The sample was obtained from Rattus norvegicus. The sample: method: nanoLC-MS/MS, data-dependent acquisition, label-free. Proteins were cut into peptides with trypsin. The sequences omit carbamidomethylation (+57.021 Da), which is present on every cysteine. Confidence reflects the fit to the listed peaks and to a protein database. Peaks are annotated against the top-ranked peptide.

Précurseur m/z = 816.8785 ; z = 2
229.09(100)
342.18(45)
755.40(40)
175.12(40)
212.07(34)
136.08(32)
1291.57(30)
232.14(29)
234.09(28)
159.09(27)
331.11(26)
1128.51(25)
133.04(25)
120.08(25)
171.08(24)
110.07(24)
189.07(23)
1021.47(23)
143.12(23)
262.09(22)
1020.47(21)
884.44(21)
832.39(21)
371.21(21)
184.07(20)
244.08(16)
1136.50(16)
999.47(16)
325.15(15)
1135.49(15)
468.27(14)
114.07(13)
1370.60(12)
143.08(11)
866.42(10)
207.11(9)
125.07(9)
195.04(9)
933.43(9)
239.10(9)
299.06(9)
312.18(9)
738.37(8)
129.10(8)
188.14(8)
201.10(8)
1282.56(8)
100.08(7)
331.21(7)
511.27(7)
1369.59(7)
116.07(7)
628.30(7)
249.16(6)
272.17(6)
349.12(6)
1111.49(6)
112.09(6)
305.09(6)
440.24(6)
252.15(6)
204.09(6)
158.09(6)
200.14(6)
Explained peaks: 175.12 [y1], 312.18 [y2], 440.24 [y3], 511.27 [y4], 755.40 [y6], 884.44 [y7], 999.47 [y8], 1128.51 [y9], 1291.57 [y10], 229.09 [b2], 342.18 [b3], 158.09 [y1-NH3], 738.37 [y6-NH3], 866.42 [y7-H2O], 212.07 [b2-NH3], 325.15 [b3-NH3], 201.10 [a2], 110.07 [H immonium], 112.09 [R-NH3 immonium], 120.08 [F immonium], 136.08 [Y immonium]
ID: NNLYEDEPFAQHR
Confidence: firm, 99%
Monoisotopic mass: 1631.7328 Da; Explained intensity: 46%; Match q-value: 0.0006; Neutral mass: 1631.742 Da